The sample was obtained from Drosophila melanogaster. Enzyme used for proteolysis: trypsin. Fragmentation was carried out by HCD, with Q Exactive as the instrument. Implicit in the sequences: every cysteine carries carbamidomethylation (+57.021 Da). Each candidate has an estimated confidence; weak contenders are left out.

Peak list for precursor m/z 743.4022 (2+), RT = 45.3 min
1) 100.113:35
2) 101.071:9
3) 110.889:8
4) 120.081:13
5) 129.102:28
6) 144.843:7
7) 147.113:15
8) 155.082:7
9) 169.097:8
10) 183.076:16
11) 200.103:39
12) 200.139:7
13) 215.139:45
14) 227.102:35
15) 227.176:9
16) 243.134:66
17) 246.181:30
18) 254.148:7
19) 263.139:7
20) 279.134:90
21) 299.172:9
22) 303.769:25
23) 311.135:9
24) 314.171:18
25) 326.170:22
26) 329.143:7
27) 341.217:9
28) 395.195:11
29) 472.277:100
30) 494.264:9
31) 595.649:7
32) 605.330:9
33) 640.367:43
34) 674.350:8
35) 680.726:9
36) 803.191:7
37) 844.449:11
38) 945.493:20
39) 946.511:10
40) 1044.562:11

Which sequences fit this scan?
LEAQVTGFPAPEVK
How sure: 99%

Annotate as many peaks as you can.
[(147.113, "y1 +K"), (246.181, "y2 +V"), (472.277, "y4 +PE"), (640.367, "y6 +PA"), (844.449, "y8 +GF"), (243.134, "b2 +LE"), (314.171, "b3 +A"), (129.102, "y1-H2O"), (215.139, "a2"), (169.097, "internal PA"), (200.103, "internal AQ"), (227.102, "internal PE"), (299.172, "internal AQV"), (311.135, "internal EAQ-H2O"), (326.170, "internal PEV"), (329.143, "internal EAQ"), (395.195, "internal PAPE"), (494.264, "internal PAPEV"), (101.071, "Q immonium"), (120.081, "F immonium")]